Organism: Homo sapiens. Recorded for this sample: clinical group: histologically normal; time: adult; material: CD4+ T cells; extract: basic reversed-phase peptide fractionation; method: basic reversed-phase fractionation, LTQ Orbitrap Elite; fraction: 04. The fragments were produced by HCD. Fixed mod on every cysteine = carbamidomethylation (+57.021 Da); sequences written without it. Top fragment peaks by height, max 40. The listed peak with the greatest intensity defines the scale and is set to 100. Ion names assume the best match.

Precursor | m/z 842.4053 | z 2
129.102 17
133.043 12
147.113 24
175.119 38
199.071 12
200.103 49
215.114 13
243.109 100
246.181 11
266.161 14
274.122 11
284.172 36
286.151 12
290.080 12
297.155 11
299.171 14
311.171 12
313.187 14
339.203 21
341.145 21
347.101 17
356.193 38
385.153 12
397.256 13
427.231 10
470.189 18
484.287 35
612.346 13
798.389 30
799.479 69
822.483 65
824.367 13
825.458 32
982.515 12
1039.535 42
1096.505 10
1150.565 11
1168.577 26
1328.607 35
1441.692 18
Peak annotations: y1-H2O (129.102) | Imm-C(cam) (133.043) | y1 (147.113) | a2 (215.114) | b2 (243.109) | y2-H2O (266.161) | LC internal (274.122) | y2 (284.172) | CE internal (290.080) | PLQ internal (339.203) | CEG internal (347.101) | b3 (356.193) | y3 (397.256) | y4 (484.287) | y5 (612.346) | y7 (822.483) | y8 (982.515) | y9 (1039.535) | y10-H2O (1150.565) | y10 (1168.577) | y11 (1328.607) | y12 (1441.692)
Candidate: (+43.01)-AQLCEGCPLQSLHK (99%)
Modified residues: carbamylation on the N-terminus; Molecular formula: C69H114N22O23S2; Precursor error: +5.5 ppm; Matched intensity: 60%; Backbone bonds with an ion: 11 of 13; From protein: TBC1 domain family member 1 (TBC1D1, Q86TI0); Position in protein: 384-397; Protein's organism: Homo sapiens; Order not shown by the fragments: A1-Q2, P8-L9